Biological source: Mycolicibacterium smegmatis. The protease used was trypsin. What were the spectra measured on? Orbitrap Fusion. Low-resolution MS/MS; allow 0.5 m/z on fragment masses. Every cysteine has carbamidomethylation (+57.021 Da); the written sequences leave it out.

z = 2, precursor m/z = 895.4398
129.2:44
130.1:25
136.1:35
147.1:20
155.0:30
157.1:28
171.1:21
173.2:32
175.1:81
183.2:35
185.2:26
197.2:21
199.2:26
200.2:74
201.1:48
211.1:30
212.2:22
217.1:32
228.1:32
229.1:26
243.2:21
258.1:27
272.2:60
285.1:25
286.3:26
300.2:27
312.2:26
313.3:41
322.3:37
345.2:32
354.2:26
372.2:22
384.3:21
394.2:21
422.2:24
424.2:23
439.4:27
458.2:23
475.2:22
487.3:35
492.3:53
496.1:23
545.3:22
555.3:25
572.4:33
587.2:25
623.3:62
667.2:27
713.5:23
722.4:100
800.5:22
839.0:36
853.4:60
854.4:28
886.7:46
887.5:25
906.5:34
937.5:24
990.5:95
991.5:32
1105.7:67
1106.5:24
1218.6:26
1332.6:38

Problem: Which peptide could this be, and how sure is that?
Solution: LSEQNLDHMVMGIFR (confident, 99%)

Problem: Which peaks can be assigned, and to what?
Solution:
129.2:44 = n/a
130.1:25 = n/a
136.1:35 = n/a
147.1:20 = n/a
155.0:30 = n/a
157.1:28 = y1-H2O
171.1:21 = n/a
173.2:32 = a2
175.1:81 = y1
183.2:35 = n/a
185.2:26 = n/a
197.2:21 = n/a
199.2:26 = n/a
200.2:74 = n/a
201.1:48 = n/a
211.1:30 = n/a
212.2:22 = n/a
217.1:32 = n/a
228.1:32 = n/a
229.1:26 = n/a
243.2:21 = n/a
258.1:27 = n/a
272.2:60 = n/a
285.1:25 = n/a
286.3:26 = n/a
300.2:27 = n/a
312.2:26 = b3-H2O
313.3:41 = n/a
322.3:37 = y2
345.2:32 = n/a
354.2:26 = n/a
372.2:22 = n/a
384.3:21 = n/a
394.2:21 = n/a
422.2:24 = n/a
424.2:23 = n/a
439.4:27 = n/a
458.2:23 = b4
475.2:22 = y4-NH3
487.3:35 = n/a
492.3:53 = y4
496.1:23 = n/a
545.3:22 = n/a
555.3:25 = b5-NH3
572.4:33 = b5
587.2:25 = n/a
623.3:62 = y5
667.2:27 = b6-H2O or y11^2
713.5:23 = n/a
722.4:100 = y6
800.5:22 = b7
839.0:36 = y14^2
853.4:60 = y7
854.4:28 = y7 isotope
886.7:46 = precursor-H2O^2
887.5:25 = n/a
906.5:34 = n/a
937.5:24 = b8
990.5:95 = y8
991.5:32 = y8 isotope
1105.7:67 = y9
1106.5:24 = y9 isotope
1218.6:26 = y10
1332.6:38 = y11

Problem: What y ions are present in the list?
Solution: y1, y2, y4, y5, y6, y7, y8, y9, y10, y11 and y14.